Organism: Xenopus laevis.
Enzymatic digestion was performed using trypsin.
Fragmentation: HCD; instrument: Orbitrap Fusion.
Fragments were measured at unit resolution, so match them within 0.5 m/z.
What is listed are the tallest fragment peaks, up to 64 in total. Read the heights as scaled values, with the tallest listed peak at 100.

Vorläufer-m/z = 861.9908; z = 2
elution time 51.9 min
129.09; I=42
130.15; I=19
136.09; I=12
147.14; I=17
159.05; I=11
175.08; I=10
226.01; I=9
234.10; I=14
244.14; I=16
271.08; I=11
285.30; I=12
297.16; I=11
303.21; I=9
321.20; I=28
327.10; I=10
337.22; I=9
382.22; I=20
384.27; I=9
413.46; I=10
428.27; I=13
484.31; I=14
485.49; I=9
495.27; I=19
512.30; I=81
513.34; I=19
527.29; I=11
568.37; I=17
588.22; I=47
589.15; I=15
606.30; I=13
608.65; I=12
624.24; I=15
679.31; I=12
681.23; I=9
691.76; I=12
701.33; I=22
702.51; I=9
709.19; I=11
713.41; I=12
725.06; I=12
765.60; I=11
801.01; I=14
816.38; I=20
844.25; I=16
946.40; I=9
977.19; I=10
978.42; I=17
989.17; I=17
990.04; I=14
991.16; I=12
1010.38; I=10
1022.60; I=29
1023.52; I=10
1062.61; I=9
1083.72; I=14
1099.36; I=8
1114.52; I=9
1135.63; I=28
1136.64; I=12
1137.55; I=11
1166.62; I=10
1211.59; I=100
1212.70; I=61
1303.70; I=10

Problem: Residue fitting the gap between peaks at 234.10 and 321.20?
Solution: The observed gap, 87.10, agrees with the residue mass of serine (S), 87.03.

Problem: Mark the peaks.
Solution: y1 +K 147.14 | y2 +S 234.10 | y3 +S 321.20 | y6 +PAV 588.22 | y7 +L 701.33 | y8 +D 816.38 | y12 1114.52 | y13 +P 1211.59 | y13++ 606.30 | b3 +KGV 285.30 | b5 +NL 512.30 | b11 1022.60 | b12 +L 1135.63 | b14 +PA 1303.70 | y1-H2O 129.09 | b4-NH3 382.22 | b5-NH3 495.27 | a5 484.31 | b5 isotope 513.34 | y6 isotope 589.15 | y7 isotope 702.51 | b11 isotope 1023.52 | b12 isotope 1136.64 | y13 isotope 1212.70

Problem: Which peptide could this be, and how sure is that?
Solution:
1. KGVNLPGAAVDLPAVSSK (almost certain)

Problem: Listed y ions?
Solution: y1, y2, y3, y6, y7, y8, y12 and y13.

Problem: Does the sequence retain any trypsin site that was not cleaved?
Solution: 1, on the C-terminal side of K1.